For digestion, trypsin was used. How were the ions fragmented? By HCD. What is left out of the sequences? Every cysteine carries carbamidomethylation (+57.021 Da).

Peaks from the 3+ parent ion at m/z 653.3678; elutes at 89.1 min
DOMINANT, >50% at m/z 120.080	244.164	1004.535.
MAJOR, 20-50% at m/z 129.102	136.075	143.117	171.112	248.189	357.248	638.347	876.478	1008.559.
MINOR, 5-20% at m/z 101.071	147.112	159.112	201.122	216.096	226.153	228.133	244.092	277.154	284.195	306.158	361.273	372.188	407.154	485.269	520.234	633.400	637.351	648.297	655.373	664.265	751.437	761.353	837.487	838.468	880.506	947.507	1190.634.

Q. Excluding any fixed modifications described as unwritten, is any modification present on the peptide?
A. No, nothing to report.

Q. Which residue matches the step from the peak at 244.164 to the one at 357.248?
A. The spacing of 113.084 matches leucine or isoleucine (L/I), whose residue mass is 113.084.

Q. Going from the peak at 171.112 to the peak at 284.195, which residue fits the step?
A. The peaks are 113.083 apart, matching leucine or isoleucine (L/I) with residue mass 113.084.

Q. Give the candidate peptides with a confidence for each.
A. GLINTGVLSVGADQYLLPK [0.99]

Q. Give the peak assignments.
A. y1 +K 147.112; y2 +P 244.164; y3 +L 357.248; y5 +YL 633.400; y7 +DQ 876.478; y8 +A 947.507; y9 +G 1004.535; y11 +SV 1190.634; b2 +GL 171.112; b3 +I 284.195; b7 655.373; y1-H2O 129.102; y2-H2O 226.153; b7-NH3 638.347; b8-NH3 751.437; b9-NH3 838.468; a2 143.117; int. LS 201.122; int. NT 216.096; int. IN 228.133; int. DQ 244.092; int. YL 277.154; int. NTGV 372.188; int. DQY 407.154; int. DQYL 520.234; imm(Q) 101.071; imm(Y) 136.075